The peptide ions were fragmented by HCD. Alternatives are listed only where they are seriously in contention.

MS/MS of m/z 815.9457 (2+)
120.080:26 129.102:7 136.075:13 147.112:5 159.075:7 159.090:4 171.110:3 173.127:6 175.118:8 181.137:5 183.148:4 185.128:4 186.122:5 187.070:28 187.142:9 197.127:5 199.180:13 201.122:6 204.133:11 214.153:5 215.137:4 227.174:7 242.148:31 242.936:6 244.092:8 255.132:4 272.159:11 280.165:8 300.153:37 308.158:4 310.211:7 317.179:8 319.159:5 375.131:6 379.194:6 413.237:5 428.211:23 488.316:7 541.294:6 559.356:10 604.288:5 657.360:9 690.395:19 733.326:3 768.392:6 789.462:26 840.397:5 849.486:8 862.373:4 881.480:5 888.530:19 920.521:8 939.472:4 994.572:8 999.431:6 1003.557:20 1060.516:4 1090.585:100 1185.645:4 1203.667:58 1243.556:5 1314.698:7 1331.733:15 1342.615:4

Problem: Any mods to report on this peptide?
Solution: No.

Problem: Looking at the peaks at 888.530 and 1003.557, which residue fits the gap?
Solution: Gap 115.027: aspartate (D), residue mass 115.027.

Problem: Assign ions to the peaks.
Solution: y10 at 1090.585, y11 at 1203.667, b3 at 300.153, internal LQ at 242.148, b2 at 187.070, y7 at 789.462, b4 at 428.211, y9 at 1003.557, y6 at 690.395, y8 at 888.530, y12 at 1331.733, internal LL-CO at 199.180, a3 at 272.159, y5 at 559.356, y12-H2O++ at 657.360, y1 at 175.118, y12-NH3 at 1314.698, y4 at 488.316, internal LL at 227.174, a2 at 159.075, b5 at 541.294, internal IS-CO at 173.127, internal IS at 201.122, internal LQ-CO at 214.153, internal AL at 185.128

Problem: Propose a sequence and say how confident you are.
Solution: DALQISDVVMASLLR (confidence 0.99)

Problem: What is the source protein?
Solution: Importin subunit beta-1 (KPNB1, Q14974), residues 599 to 613.

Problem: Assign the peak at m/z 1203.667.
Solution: The peak at m/z 1203.667 belongs to y11, i.e. the last 11 residues (ISDVVMASLLR), charge 1+.

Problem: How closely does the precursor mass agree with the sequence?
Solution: The error is +0.5 ppm, given a calculated m/z of 815.9453.